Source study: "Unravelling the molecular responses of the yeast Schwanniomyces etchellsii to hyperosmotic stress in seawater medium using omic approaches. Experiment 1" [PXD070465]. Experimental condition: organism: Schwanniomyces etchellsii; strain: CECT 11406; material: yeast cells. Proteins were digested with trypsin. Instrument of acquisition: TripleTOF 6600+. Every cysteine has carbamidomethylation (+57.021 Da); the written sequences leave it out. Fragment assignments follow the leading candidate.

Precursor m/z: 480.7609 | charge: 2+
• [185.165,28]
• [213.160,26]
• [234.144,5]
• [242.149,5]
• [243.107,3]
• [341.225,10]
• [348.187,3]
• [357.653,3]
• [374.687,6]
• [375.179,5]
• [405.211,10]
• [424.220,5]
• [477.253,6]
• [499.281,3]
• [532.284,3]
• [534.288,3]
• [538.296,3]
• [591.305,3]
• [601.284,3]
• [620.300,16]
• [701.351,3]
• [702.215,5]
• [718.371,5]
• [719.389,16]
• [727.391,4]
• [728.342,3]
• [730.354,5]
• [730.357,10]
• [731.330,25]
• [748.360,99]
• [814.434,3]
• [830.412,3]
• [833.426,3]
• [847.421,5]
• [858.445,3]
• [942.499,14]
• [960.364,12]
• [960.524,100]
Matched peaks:
185.165,a2
213.160,b2
341.225,b3
348.187,y3
374.687,y7²⁺
405.211,y4
424.220,y8²⁺
538.296,b5-H2O
620.300,y6
730.354,y7-H2O
731.330,y7-NH3
748.360,y7
830.412,y8-NH3
847.421,y8
Proposed sequence: LVQSQGSNK
Certainty: 0.98
Modified residues: none; Formula: C39H69N13O15; Calculated monoisotopic mass: 959.5036 Da; Precursor error: +3.8 ppm; Share of listed intensity explained: 52%; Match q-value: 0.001; Precursor neutral mass: 959.507 Da